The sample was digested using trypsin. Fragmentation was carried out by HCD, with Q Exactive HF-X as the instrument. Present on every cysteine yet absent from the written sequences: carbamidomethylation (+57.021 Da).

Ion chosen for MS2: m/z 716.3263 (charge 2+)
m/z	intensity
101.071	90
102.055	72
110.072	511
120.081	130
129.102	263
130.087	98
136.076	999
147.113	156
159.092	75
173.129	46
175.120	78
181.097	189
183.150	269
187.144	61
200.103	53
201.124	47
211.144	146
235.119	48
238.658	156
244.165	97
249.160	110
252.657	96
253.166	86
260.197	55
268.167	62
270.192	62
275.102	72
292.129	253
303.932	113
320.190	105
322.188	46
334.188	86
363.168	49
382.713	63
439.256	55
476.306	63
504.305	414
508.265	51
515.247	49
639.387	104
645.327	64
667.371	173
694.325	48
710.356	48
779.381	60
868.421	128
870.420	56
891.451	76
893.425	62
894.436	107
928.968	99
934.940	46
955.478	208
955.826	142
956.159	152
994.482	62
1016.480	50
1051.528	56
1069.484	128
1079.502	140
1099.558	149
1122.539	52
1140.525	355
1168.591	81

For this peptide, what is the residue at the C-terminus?
It is arginine (R).

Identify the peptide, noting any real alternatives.
YQANSGTAMWFR - secure, 99%

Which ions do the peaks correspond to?
136.076: imm. Y
1140.525: y10
292.129: b2
120.081: imm. F
868.421: y7
1069.484: y9
101.071: imm. Q
175.120: y1
159.092: imm. W
275.102: b2-NH3
508.265: y3
363.168: b3
710.356: y5
322.188: y2